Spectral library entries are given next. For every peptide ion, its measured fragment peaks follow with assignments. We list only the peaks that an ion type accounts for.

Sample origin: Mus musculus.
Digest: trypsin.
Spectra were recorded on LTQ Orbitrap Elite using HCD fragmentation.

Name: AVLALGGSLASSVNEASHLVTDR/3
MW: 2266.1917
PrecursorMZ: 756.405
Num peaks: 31
143.118 35 a_2
157.133 11 int. LA-CO
171.113 42 b_2
175.119 20 y_1
185.128 18 int. LA
228.134 14 int. LGG
242.150 9 int. ALG
272.160 14 int. SLA
284.197 47 b_3
327.240 10 a_4
355.234 49 b_4
391.194 18 y_3
468.317 9 b_5
490.261 15 y_4
603.347 9 y_5
707.851 28 y_13²⁺
743.367 24 y_14²⁺
799.911 14 y_15²⁺
827.432 15 y_7
843.428 10 y_16²⁺
871.937 26 y_17²⁺
891.443 9 y_18-H2O²⁺
898.474 18 y_8
900.448 100 y_18²⁺
956.990 46 y_19²⁺
992.508 28 y_20²⁺
1049.042 22 y_21²⁺
1141.563 27 y_10
1240.615 12 y_11
1327.662 14 y_12
1414.694 21 y_13
Probability: 99%

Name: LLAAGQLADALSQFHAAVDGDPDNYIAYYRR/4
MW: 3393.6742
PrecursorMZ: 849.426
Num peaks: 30
120.081 16 imm. F
136.075 14 imm. Y
143.081 9 int. AA
175.119 12 y_1
186.087 23 int. GQ
199.180 62 a_2
227.175 54 b_2
257.125 17 int. AGQ
298.213 41 b_3
554.326 9 b_6
559.790 29 y_8²⁺
665.830 100 y_10²⁺
751.851 17 y_12²⁺
824.385 12 y_21³⁺
886.415 14 y_23³⁺
886.752 28 y_23³⁺ iso1
894.429 12 y_15²⁺
910.097 44 y_24³⁺
929.938 18 y_16²⁺
947.795 17 y_25³⁺
998.471 17 y_17²⁺
1009.489 9 y_27³⁺
1072.004 16 y_18²⁺
1118.569 18 y_8
1179.538 27 y_20²⁺
1236.089 10 y_21²⁺
1236.594 21 y_21²⁺ iso1
1329.129 16 y_23²⁺
1330.637 28 y_10
1364.629 21 y_24²⁺
Probability: 99%